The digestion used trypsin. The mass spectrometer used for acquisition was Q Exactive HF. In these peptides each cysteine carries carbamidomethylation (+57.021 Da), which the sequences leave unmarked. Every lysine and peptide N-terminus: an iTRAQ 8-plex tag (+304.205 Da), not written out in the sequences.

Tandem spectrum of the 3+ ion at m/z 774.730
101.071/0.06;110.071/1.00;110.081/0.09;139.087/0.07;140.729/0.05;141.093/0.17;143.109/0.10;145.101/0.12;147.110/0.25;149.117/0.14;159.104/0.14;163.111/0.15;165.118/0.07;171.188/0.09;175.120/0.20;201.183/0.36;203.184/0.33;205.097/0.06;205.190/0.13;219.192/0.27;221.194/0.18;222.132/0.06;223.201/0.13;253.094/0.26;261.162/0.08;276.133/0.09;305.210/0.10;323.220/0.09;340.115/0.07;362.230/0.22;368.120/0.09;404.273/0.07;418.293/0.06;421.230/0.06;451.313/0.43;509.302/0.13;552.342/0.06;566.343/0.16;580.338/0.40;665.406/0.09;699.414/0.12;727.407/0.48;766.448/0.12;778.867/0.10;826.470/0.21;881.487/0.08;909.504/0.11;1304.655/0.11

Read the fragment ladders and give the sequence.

The neutral mass of the precursor (m/z 774.730, 3+) is 2321.168 Da.

y series (read from the C-terminus; start 19.018, water plus a proton):
y1 451.313: +432.295 = K(+304.21)
y2 566.343: +115.030 = D
y3 665.406: +99.063 = V
y4 766.448: +101.042 = T
y5 881.487: +115.039 = D
Difference between MH+ and the last y ion: 1440.69 = a gap that this step does not resolve

b fragments, read from the N-terminus, starting with one proton (1.007):
b1 362.230: +361.223 = G with the terminal +304.21
b2 509.302: +147.072 = F
b3 580.338: +71.036 = A
b4 727.407: +147.069 = F
b5 826.470: +99.063 = V
b(n) 1304.655: +478.185 = a gap that this step does not resolve

b 1304.655 plus y 881.487 differs from the neutral mass plus two protons by 137.04 = H

From these steps alone: GFAFV{478.185}HDTVDK.

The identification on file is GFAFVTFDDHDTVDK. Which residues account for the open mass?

The gap of 478.185 is TFDD, calculated 478.170.
Whole peptide: calculated 2321.179 Da, measured 2321.168.

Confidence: 0.99
Ion assignments:
imm H	110.07
b4	727.41
y1	451.31
b3	580.34
internal-DH	253.09
b1	362.23
b5	826.47
y2	566.34
b2	509.30
a4	699.41
y4	766.45
b6-H2O	909.50
b9	1304.66
b11++	778.87
cleaved tag	305.21
internal-DDH	368.12
y3	665.41
y5	881.49
a3	552.34